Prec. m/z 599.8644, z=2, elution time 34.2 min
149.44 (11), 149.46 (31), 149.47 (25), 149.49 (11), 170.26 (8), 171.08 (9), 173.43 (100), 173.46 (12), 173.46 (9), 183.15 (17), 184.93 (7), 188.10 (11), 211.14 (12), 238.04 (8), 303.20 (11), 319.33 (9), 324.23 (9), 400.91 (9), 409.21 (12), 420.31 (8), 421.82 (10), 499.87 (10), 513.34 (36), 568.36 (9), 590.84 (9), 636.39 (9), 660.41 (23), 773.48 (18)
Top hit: QSPILFPIVGK
Match probability: 90%
Lower-ranked matches: none close
Modified residues: none
Bonds covered: 4 of 10
Protein: Glycoside hydrolase-type carbohydrate-binding protein (CD630_34400, Q180T9)
Species: Clostridioides difficile
Precursor neutral mass: 1197.714 Da
Stretches of unproven order: Q1-I4, P7-I8, V9-K11
Annotation:
149.44 11 unassigned
149.46 31 unassigned
149.47 25 unassigned
149.49 11 unassigned
170.26 8 unassigned
171.08 9 unassigned
173.43 100 unassigned
173.46 12 unassigned
173.46 9 unassigned
183.15 17 unassigned
184.93 7 unassigned
188.10 11 a2
211.14 12 unassigned
238.04 8 unassigned
303.20 11 y3
319.33 9 unassigned
324.23 9 int. PIL
400.91 9 unassigned
409.21 12 b4-NH3
420.31 8 unassigned
421.82 10 unassigned
499.87 10 unassigned
513.34 36 y5
568.36 9 unassigned
590.84 9 unassigned
636.39 9 unassigned
660.41 23 y6
773.48 18 y7

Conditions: Material from Clostridioides difficile 630 was analysed. Proteins were subjected to digestion with trypsin. The instrument was Orbitrap Fusion, and the fragmentation method was HCD.